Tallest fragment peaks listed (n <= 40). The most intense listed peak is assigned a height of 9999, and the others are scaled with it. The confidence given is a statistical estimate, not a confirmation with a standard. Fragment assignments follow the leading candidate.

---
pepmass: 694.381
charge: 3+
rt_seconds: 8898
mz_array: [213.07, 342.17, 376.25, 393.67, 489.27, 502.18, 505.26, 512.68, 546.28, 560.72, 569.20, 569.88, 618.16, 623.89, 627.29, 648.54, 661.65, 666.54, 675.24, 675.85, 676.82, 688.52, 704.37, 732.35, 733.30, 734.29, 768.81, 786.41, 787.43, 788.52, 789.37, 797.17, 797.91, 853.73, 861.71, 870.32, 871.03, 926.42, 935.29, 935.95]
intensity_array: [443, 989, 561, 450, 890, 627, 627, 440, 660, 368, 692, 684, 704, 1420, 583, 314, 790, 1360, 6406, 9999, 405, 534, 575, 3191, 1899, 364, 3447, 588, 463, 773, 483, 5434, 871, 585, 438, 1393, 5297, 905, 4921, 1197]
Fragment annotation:
y1	376.25
y2	505.26
y5	786.41
y10++	675.85
y11++	768.81
y12++	797.17
y13++	870.32
y14++	935.29
y14+++	623.89
b2	213.07
b3	342.17
b4	489.27
b5	546.28
b11++	648.54
y10-H2O++	666.54
a6	704.37
b6 or b13++	732.35
Ranked matches:
- VLEFGWPDLHTPALEK[+229.1629]	0.99
Modified residues: a TMT 6/10/11-plex tag on K16
Calculated monoisotopic mass: 2080.1196 Da
Matched intensity: 59%
Bond coverage: 8 of 15
Protein's organism: Homo sapiens
Measured neutral mass: 2080.121 Da

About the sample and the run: This one is from Homo sapiens. Cleavage enzyme: trypsin. Precursors were fragmented using CID; instrument: Orbitrap Fusion. Fragment m/z values are accurate only to about 0.5.